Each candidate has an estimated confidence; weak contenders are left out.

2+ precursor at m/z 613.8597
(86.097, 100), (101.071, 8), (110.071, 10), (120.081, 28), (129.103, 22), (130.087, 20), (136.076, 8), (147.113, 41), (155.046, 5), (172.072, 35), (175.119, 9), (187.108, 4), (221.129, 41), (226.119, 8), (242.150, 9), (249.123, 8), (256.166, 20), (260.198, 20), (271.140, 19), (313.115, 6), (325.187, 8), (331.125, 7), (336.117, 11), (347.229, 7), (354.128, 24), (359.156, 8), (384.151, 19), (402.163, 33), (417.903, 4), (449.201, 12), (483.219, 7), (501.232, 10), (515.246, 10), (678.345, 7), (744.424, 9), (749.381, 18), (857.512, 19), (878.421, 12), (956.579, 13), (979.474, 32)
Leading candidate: GNVVLQQDLLK - firm
Theoretical neutral mass: 1225.7030 Da
Precursor error: +1.5 ppm
Explained intensity: 46%
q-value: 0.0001
Protein: polyribonucleotide nucleotidyltransferase (PNPase, Q5U1D1)
Protein positions: 230-240
Organism: Drosophila melanogaster
Neutral mass: 1225.705 Da
Residues the ladder does not order: G1-N2, Q6-L9
Peak annotations:
147.11,y1
260.20,y2
744.42,y6
857.51,y7
956.58,y8
172.07,b2
271.14,b3
129.10,y1-H2O
130.09,y1-NH3
155.05,b2-NH3
242.15,internal-LQ
86.10,Imm-L/I
101.07,Imm-Q

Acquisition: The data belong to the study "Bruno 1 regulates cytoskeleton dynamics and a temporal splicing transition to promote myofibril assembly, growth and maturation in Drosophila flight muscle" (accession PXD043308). The biological material was derived from Drosophila melanogaster. enzyme=trypsin. The mass spectrometer used was Q Exactive HF, with HCD as the fragmentation method.